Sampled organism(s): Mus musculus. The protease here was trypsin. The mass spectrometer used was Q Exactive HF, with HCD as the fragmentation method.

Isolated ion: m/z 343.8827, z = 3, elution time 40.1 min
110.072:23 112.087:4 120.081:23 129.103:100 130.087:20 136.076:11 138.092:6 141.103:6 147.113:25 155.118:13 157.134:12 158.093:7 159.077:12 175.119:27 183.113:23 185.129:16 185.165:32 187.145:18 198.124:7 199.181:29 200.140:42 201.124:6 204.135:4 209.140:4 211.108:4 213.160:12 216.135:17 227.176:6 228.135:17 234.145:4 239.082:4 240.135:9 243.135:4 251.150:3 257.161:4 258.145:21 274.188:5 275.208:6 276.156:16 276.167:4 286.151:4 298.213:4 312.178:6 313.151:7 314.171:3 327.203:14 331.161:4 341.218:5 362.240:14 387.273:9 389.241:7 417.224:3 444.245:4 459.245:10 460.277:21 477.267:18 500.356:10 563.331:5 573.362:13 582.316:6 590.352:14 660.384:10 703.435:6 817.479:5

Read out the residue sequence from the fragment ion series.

The precursor's neutral mass is 1028.626 Da, given m/z 343.8827 and charge 3+.

y ladder, read from the C-terminal end, beginning with water plus a proton (19.018):
y1 147.113: +128.095 = K
y2 275.208: +128.095 = K
y3 362.240: +87.032 = S
y4 477.267: +115.027 = D
y5 590.352: +113.085 = L/I
y6 703.435: +113.083 = L/I
y7 817.479: +114.044 = N
Intact peptide (MH+) less the final y ion: 212.15 = a gap consistent with L/I + V

b series from the N-terminal end, starting value H+ (1.007):
b2 213.160: +212.153 = a gap consistent with L/I + V
b3 327.203: +114.043 = N

These singly charged ions give only part of the sequence: (212.153 Da)NLLDSKK. Any L could be I.

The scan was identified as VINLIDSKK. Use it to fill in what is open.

212.153: VI, 212.152 by calculation
The whole peptide comes to 1028.623 Da, against 1028.626 measured.

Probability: 99%
Matched peaks: y1-H2O (129.103) | y1-NH3 (130.087) | y1 (147.113) | a2 (185.165) | b2 (213.160) | y2 (275.208) | internal-DSK-H2O (313.151) | b3 (327.203) | internal-DSK (331.161) | internal-INL (341.218) | y3 (362.240) | internal-IDSK (444.245) | y4 (477.267) | y5 (590.352) | y6 (703.435) | y7 (817.479)